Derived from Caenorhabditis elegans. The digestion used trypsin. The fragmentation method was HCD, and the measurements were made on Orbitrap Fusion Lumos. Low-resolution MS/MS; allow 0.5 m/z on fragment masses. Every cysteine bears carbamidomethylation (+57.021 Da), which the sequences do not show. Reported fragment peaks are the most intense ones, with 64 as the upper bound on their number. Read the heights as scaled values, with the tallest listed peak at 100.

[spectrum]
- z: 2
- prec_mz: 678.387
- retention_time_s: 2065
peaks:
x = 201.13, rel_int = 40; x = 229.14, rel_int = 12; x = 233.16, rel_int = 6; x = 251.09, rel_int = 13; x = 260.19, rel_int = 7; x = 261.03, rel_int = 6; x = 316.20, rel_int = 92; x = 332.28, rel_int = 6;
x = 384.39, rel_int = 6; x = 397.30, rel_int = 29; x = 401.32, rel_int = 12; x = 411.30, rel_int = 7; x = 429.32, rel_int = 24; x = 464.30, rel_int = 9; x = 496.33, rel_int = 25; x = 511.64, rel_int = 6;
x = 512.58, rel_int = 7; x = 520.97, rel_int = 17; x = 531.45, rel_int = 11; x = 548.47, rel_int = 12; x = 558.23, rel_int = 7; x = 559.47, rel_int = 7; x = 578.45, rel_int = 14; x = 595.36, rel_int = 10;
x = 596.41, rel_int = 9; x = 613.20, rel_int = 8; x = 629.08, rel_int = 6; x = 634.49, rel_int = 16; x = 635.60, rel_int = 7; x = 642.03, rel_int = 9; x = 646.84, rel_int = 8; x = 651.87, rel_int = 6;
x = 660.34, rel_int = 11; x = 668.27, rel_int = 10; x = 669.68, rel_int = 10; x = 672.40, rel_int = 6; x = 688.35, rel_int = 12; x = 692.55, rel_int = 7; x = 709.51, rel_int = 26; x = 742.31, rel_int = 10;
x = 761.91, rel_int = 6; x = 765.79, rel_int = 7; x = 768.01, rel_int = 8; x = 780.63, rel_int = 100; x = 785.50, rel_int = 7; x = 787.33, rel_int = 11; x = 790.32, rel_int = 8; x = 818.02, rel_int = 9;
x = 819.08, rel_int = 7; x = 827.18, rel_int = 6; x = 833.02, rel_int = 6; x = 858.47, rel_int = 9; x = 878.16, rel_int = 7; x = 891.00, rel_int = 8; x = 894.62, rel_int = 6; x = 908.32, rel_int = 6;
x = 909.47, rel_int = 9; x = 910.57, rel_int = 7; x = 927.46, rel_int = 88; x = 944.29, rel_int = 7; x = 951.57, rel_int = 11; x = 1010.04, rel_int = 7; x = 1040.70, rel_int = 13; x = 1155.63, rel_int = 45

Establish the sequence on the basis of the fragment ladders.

With a charge of 2+, the precursor at m/z 678.387 amounts to 1354.759 Da as a neutral molecule.

Reading from the C-terminal end, the y series starts at water plus a proton (19.018):
y2 260.19: +241.17 = possibly K/Q + L/I (order not shown)
y3 397.30: +137.11 = H
y4 496.33: +99.03 = V
y5 595.36: +99.03 = V
y6 709.51: +114.15 = N
y7 780.63: +71.12 = A
y8 927.46: +146.83 = F
y9 1040.70: +113.24 = L/I
y10 1155.63: +114.93 = D
From the last y ion to the whole peptide (MH+): 200.14 = possibly A + E, or L/I + S, or T + V (order not shown)

Take a proton (1.007) as the start and read the b series from the N-terminus:
b2 201.13: +200.12 = possibly A + E, or L/I + S, or T + V (order not shown)
b3 316.20: +115.07 = D
b4 429.32: +113.12 = L/I

Partial sequence: <gap 200.12>DLFANVVH<gap 241.17>. L is written for L/I.

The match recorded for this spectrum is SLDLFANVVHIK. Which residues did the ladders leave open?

The gap of 200.12 is SL, calculated 200.116.
The gap of 241.17 is IK, calculated 241.179.
The whole peptide comes to 1354.761 Da, against 1354.759 measured.

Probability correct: 99%
Marked peaks: 201.13 [b2]; 260.19 [y2]; 316.20 [b3]; 397.30 [y3]; 401.32 [a4]; 411.30 [b4-H2O]; 429.32 [b4]; 464.30 [y8^2]; 496.33 [y4]; 520.97 [y9^2]; 558.23 [b5-H2O]; 578.45 [y5-NH3 or y10^2]; 595.36 [y5]; 669.68 [precursor-H2O^2]; 692.55 [y6-NH3]; 709.51 [y6]; 780.63 [y7]; 927.46 [y8]; 1040.70 [y9]; 1155.63 [y10]